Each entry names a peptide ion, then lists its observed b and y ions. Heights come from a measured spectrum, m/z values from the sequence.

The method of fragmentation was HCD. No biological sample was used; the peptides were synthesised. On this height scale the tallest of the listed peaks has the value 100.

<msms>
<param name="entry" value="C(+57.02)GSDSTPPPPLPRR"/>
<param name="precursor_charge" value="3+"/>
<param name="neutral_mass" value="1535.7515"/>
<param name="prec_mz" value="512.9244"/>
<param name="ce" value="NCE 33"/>
<mz>832.515 735.462 688.868 660.357 638.410 616.841 559.327 515.811 465.288 428.273 420.118 416.761 368.235 319.708 305.091 218.059 175.119</mz>
<intensity>13.0 19.0 22.0 28.0 11.0 25.0 36.0 17.0 100.0 4.0 10.0 44.0 35.0 5.0 16.0 21.0 19.0</intensity>
<assignment>"y7" "y6" "y13++" "y12++" "y5" "y11++" "y10++" "y9++" "y8++" "y3" "b4" "y7++" "y6++" "y5++" "b3" "b2" "y1"</assignment>
</msms>

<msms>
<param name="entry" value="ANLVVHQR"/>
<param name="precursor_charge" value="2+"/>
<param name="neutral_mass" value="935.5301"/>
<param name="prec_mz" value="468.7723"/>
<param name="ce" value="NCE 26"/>
<mz>762.426 751.457 638.373 634.367 539.305 497.308 440.236 433.254 398.240 376.232 319.690 303.178 299.171 270.156 186.087 175.119</mz>
<intensity>2.0 27.0 68.0 3.0 100.0 3.0 43.0 16.0 15.0 34.0 10.0 13.0 52.0 6.0 67.0 6.0</intensity>
<assignment>"b7" "y6" "y5" "b6" "y4" "b5" "y3" "y7++" "b4" "y6++" "y5++" "y2" "b3" "y4++" "b2" "y1"</assignment>
</msms>

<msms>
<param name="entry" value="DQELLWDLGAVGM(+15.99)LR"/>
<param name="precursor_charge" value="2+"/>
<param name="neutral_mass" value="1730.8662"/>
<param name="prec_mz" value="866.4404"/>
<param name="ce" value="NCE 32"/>
<mz>1359.745 1246.661 1133.577 947.498 832.471 785.383 719.387 662.365 599.304 591.328 492.260 486.219 373.135 288.203 244.093 175.119</mz>
<intensity>8.0 30.0 61.0 34.0 28.0 6.0 36.0 10.0 11.0 15.0 23.0 53.0 100.0 6.0 62.0 18.0</intensity>
<assignment>"y12" "y11" "y10" "y9" "y8" "b6" "y7" "y6" "b5" "y5" "y4" "b4" "b3" "y2" "b2" "y1"</assignment>
</msms>

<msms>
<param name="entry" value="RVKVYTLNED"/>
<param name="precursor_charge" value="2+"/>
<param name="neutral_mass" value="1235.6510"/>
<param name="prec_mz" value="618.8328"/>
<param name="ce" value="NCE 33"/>
<mz>974.578 860.535 747.451 646.404 552.314 487.793 483.340 430.771 384.272 377.130 374.229 263.087 256.177 134.045</mz>
<intensity>65.0 100.0 44.0 52.0 42.0 31.0 43.0 20.0 21.0 34.0 16.0 17.0 10.0 15.0</intensity>
<assignment>"b8" "b7" "b6" "b5" "b9++" "b8++" "b4" "b7++" "b3" "y3" "b6++" "y2" "b2" "y1"</assignment>
</msms>

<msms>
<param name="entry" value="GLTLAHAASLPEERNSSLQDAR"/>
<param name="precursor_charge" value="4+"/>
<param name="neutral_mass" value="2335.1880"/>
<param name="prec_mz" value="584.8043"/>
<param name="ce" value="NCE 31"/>
<mz>976.483 940.964 935.531 872.435 867.942 836.916 822.447 801.398 757.882 735.415 722.701 701.339 689.358 689.019 664.378 652.813 651.324 627.645 602.326 593.341 588.292 578.964 523.771 489.242 467.895 361.183 272.160 246.156 175.119 171.113</mz>
<intensity>4.0 4.0 3.0 23.0 2.0 18.0 12.0 14.0 4.0 4.0 49.0 100.0 8.0 7.0 3.0 11.0 11.0 16.0 3.0 2.0 17.0 2.0 4.0 6.0 29.0 3.0 3.0 37.0 3.0 11.0</intensity>
<assignment>"y18++" "y17++" "b10" "y16++" "b17++" "y15++" "b9" "y14++" "y13++" "b8" "y20+++" "y12++" "y6" "y19+++" "b7" "y11++" "y18+++" "y17+++" "y5" "b6" "y10++" "b17+++" "y9++" "y4" "y12+++" "y3" "b3" "y2" "y1" "b2"</assignment>
</msms>

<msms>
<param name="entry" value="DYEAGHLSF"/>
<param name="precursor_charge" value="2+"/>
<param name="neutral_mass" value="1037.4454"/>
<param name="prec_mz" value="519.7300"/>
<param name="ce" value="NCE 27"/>
<mz>873.374 786.342 760.362 673.258 631.320 560.283 503.261 479.177 462.217 408.140 380.685 366.202 279.098 253.118 166.086</mz>
<intensity>17.0 9.0 100.0 9.0 70.0 28.0 8.0 3.0 6.0 22.0 2.0 2.0 70.0 14.0 28.0</intensity>
<assignment>"b8" "b7" "y7" "b6" "y6" "y5" "y4" "b4" "y8++" "b3" "y7++" "y3" "b2" "y2" "y1"</assignment>
</msms>

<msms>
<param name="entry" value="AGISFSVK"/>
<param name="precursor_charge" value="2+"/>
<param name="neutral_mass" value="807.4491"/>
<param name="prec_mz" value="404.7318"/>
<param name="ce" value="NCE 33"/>
<mz>737.419 680.398 567.314 480.282 340.703 333.213 246.181 242.150 147.113 129.066</mz>
<intensity>37.0 15.0 100.0 21.0 1.0 32.0 20.0 2.0 31.0 14.0</intensity>
<assignment>"y7" "y6" "y5" "y4" "y6++" "y3" "y2" "b3" "y1" "b2"</assignment>
</msms>

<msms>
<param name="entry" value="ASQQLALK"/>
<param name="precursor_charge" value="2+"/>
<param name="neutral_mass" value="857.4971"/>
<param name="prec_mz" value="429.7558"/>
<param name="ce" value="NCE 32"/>
<mz>787.467 700.435 599.315 572.377 528.278 444.318 415.194 394.237 350.721 331.234 287.135 260.197 159.076 147.113</mz>
<intensity>47.0 63.0 2.0 97.0 16.0 76.0 8.0 10.0 9.0 100.0 5.0 77.0 69.0 95.0</intensity>
<assignment>"y7" "y6" "b6" "y5" "b5" "y4" "b4" "y7++" "y6++" "y3" "b3" "y2" "b2" "y1"</assignment>
</msms>

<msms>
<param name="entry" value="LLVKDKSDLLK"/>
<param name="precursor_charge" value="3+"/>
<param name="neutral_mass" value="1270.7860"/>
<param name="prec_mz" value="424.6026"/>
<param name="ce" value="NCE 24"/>
<mz>1012.604 946.557 899.520 818.462 703.435 697.461 579.858 575.340 563.348 523.316 506.806 488.308 473.782 450.263 409.735 373.281 352.221 288.174 260.197 227.175 147.113</mz>
<intensity>2.0 3.0 6.0 8.0 1.0 1.0 56.0 5.0 1.0 100.0 2.0 2.0 15.0 3.0 1.0 4.0 1.0 2.0 1.0 14.0 6.0</intensity>
<assignment>"b9" "y8" "b8" "y7" "y6" "b6" "y10++" "y5" "b10++" "y9++" "b9++" "y4" "y8++" "b8++" "y7++" "y3" "y6++" "y5++" "y2" "b2" "y1"</assignment>
</msms>

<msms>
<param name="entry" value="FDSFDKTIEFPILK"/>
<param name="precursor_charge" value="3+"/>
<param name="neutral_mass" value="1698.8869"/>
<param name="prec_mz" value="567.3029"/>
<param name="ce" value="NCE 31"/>
<mz>1230.568 1203.698 1088.671 1083.499 960.576 954.457 859.529 841.373 776.917 746.445 740.325 719.403 675.887 617.402 612.230 602.353 544.839 542.253 470.334 421.190 373.281 350.135 263.103 260.197 235.670 187.144 147.113</mz>
<intensity>3.0 10.0 8.0 13.0 50.0 3.0 33.0 20.0 76.0 54.0 4.0 100.0 17.0 41.0 4.0 16.0 15.0 3.0 72.0 1.0 6.0 18.0 72.0 44.0 7.0 6.0 23.0</intensity>
<assignment>"b10" "y10" "y9" "b9" "y8" "b8" "y7" "b7" "y13++" "y6" "b6" "y12++" "y11++" "y5" "b5" "y10++" "y9++" "b9++" "y4" "b7++" "y3" "b3" "b2" "y2" "y4++" "y3++" "y1"</assignment>
</msms>

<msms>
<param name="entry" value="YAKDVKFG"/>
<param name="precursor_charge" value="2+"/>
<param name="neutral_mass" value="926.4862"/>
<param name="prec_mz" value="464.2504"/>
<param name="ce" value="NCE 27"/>
<mz>764.430 705.393 693.393 577.298 565.298 478.230 450.271 426.734 382.719 363.203 353.200 351.203 347.200 235.108 223.108</mz>
<intensity>46.0 43.0 84.0 59.0 44.0 40.0 30.0 66.0 43.0 7.0 16.0 16.0 74.0 39.0 100.0</intensity>
<assignment>"y7" "b6" "y6" "b5" "y5" "b4" "y4" "b7++" "y7++" "b3" "b6++" "y3" "y6++" "b2" "y2"</assignment>
</msms>

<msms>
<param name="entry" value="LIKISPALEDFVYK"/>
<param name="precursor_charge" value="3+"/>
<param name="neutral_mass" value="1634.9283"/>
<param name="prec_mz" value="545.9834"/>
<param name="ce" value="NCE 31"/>
<mz>1281.672 1168.589 1081.556 1080.630 984.504 913.467 836.560 800.383 761.929 723.476 671.340 556.313 555.386 541.282 468.354 457.237 418.784 409.245 362.242 355.270 326.723 310.176 227.175 147.113</mz>
<intensity>2.7 4.0 4.0 2.7 8.0 33.3 8.0 74.7 4.0 62.6 44.0 20.0 20.0 5.3 8.0 8.0 2.7 44.0 8.0 4.0 16.0 100.0 37.3 29.3</intensity>
<assignment>"y11" "y10" "y9" "b10" "y8" "y7" "b8" "y6" "y13++" "b7" "y5" "y4" "b5" "y9++" "b4" "y7++" "b8++" "y3" "b7++" "b3" "b6++" "y2" "b2" "y1"</assignment>
</msms>

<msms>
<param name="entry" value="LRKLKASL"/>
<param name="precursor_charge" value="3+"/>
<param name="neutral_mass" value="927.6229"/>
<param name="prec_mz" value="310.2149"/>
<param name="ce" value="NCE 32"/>
<mz>710.504 639.466 511.371 418.266 408.277 399.271 398.287 355.755 320.237 270.192 256.189 219.134 132.102</mz>
<intensity>5.0 45.0 56.7 21.7 11.7 46.7 100.0 40.0 56.7 78.3 16.7 26.7 91.7</intensity>
<assignment>"b6" "b5" "b4" "y4" "y7++" "b7++" "b3" "b6++" "b5++" "b2" "b4++" "y2" "y1"</assignment>
</msms>

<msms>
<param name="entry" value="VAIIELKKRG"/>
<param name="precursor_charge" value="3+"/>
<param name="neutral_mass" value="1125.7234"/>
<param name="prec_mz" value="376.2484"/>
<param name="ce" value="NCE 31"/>
<mz>956.625 843.541 730.457 601.414 514.335 488.330 478.816 422.274 365.732 360.235 301.211 284.197 244.669 232.140 171.113</mz>
<intensity>1.0 60.0 100.0 56.0 81.0 31.0 56.0 95.0 21.0 22.0 16.0 1.0 2.0 7.0 19.0</intensity>
<assignment>"y8" "y7" "y6" "y5" "y9++" "y4" "y8++" "y7++" "y6++" "y3" "y5++" "b3" "y4++" "y2" "b2"</assignment>
</msms>